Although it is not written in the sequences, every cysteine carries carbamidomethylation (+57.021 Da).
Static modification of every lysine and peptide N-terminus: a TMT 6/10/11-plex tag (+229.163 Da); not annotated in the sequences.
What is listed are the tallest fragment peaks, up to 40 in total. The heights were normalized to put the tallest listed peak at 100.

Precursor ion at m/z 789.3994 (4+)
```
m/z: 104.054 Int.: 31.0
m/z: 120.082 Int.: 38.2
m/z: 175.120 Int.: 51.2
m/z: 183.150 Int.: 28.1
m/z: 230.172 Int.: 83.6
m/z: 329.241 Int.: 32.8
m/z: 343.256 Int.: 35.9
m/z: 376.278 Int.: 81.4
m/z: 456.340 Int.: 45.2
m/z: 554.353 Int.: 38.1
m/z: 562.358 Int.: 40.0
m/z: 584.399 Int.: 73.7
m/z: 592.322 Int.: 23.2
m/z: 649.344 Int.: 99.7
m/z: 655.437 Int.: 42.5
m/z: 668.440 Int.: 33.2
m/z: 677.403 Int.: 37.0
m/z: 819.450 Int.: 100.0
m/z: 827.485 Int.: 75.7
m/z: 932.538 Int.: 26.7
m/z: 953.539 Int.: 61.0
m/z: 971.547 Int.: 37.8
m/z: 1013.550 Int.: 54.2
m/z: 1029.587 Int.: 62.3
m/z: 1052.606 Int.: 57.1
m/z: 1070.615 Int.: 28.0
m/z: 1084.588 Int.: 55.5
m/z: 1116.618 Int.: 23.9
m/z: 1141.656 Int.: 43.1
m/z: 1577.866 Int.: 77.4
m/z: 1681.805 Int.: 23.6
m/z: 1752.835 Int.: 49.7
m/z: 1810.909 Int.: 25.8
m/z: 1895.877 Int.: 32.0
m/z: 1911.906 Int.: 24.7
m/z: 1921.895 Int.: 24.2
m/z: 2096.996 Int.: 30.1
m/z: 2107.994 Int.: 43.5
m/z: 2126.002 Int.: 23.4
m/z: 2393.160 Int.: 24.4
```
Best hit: LIQAGDADAMLAGGAESTVSPLGIGGFAAAR, carrying a calcium ion in place of two protons (+37.947 Da) at an undetermined site, probability 0.90
Organism: Cupriavidus necator
Matched peaks: immonium M at 104.054, immonium F at 120.082, y1 at 175.120, whole tag at 230.172, b1 at 343.256, b2 at 456.340, b3 at 584.399, y6 at 592.322, y7 at 649.344, b4 at 655.437, y9 at 819.450, b6 at 827.485, y10 at 932.538, b8 at 1013.550, y11 at 1029.587, b9 at 1084.588, y12 at 1116.618, y18-NH3 at 1681.805, b18-H2O at 1921.895, b20-H2O at 2107.994, b20 at 2126.002, b23 at 2393.160

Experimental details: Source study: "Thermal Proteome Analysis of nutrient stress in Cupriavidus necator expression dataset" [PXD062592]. The sample was sourced from Cupriavidus necator H16. Experimental condition: strain: H16; material: cells. The peptides result from digestion with trypsin. What were the spectra measured on? Q Exactive. Where isotope peaks gave a fragment's charge, it was converted to its singly charged m/z.